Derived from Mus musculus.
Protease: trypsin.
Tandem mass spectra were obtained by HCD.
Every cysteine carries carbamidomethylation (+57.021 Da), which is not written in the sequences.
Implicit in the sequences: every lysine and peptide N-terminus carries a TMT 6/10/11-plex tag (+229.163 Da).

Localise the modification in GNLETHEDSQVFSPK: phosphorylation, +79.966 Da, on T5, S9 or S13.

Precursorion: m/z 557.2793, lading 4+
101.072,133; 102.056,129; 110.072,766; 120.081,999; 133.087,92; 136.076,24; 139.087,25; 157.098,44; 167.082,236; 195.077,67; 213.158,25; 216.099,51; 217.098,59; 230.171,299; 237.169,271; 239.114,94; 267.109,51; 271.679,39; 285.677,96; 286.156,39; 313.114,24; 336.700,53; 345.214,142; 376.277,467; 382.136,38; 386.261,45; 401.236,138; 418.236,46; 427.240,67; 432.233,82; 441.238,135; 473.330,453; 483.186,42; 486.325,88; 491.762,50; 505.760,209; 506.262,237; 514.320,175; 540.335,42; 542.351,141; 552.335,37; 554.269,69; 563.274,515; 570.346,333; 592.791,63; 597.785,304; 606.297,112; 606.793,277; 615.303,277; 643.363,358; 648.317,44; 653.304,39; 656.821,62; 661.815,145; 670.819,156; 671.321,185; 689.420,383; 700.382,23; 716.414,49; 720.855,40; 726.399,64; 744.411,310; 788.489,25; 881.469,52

Site = S13; peptide = GNLETHEDSQVFS(+79.97)PK. Modification at S13 explains b9++ at 606.793 and b10++ at 670.819; modification at S9 does not. Agreement with b8++ at 563.274, b9++ at 606.793 and b5 at 744.411 is found for S13 but not for T5.

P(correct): 99%
What each peak is: 376.28: y1, 473.33: y2, 237.17: y2++, 401.24: b2, 514.32: b3, 643.36: b4, 744.41: b5, 881.47: b6, 441.24: b6++, 505.76: b7++, 563.27: b8++, 606.79: b9++, 670.82: b10++, 542.35: y3-H3PO4, 271.68: y3-H3PO4++, 689.42: y4-H3PO4, 345.21: y4-H3PO4++, 788.49: y5-H3PO4, 726.40: b5-H2O, 432.23: b6-H2O++, 554.27: b8-H2O++, 597.79: b9-H2O++, 661.82: b10-H2O++, 486.33: a3, 716.41: a5, 216.10: internal SQ, 239.11: internal TH, 267.11: internal HE, 382.14: internal HED, 483.19: internal THED, 101.07: Imm-Q, 102.06: Imm-E, 110.07: Imm-H, 120.08: Imm-F, 230.17: cleaved tag, 506.26: b7++ isotope, 671.32: b10++ isotope